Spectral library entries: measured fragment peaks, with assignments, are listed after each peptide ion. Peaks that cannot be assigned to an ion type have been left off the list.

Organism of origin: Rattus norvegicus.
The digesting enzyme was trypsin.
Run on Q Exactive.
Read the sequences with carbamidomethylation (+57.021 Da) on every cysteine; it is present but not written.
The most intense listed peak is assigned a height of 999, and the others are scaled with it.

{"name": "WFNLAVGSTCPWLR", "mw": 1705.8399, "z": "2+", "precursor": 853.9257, "peaks": [[120.081,244,"immonium F"],[159.091,433,"immonium W"],[175.118,127,"y1"],[185.129,35,"LA internal"],[200.138,70,"NL-CO internal"],[228.134,116,"NL internal"],[262.120,110,"FN internal"],[288.204,18,"y2"],[299.174,183,"NLA internal"],[306.158,292,"a2"],[334.154,245,"b2"],[375.201,109,"FNL internal"],[431.172,80,"b3-NH3"],[446.243,43,"FNLA internal"],[448.199,356,"b3"],[533.286,37,"a4"],[544.254,35,"b4-NH3"],[554.312,40,"y4-NH3"],[561.283,37,"b4"],[571.341,180,"y4"],[604.326,22,"a5"],[615.292,37,"b5-NH3"],[632.324,46,"b5"],[731.370,113,"y5"],[814.388,22,"y6-H2O"],[832.400,78,"y6"],[919.434,137,"y7"],[959.449,28,"b9-NH3"],[976.467,999,"y8"],[1075.547,589,"y9"],[1146.584,540,"y10"],[1259.637,110,"y11"],[1373.716,192,"y12"],[1520.751,38,"y13"]]}
Conf.: 99%

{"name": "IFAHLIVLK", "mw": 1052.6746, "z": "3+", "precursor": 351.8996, "peaks": [[84.081,135,"immonium K-NH3"],[86.097,999,"immonium L/I"],[110.072,148,"immonium H"],[120.081,224,"immonium F"],[129.103,151,"y1-H2O"],[130.087,153,"y1-NH3"],[147.113,184,"y1"],[181.108,24,"AH-CO internal"],[191.117,61,"FA-CO internal"],[209.103,90,"AH internal"],[219.115,11,"FA internal"],[223.156,15,"HL-CO internal"],[227.176,23,"LI internal"],[233.166,34,"a2"],[242.187,21,"y2-H2O"],[251.149,52,"HL internal"],[260.198,71,"y2"],[322.189,36,"AHL internal"],[326.246,28,"LIV internal"],[356.171,80,"FAH internal"],[359.270,26,"y3"],[361.750,170,"y6++"],[364.235,33,"HLI internal"],[397.266,46,"y7++"],[435.268,11,"AHLI internal"],[441.262,25,"a4"],[463.300,40,"HLIV internal"],[469.258,46,"b4"],[470.802,38,"y8++"],[472.346,39,"y4"],[582.337,71,"b5"],[585.429,63,"y5"],[722.486,38,"y6"]]}
Conf.: 99%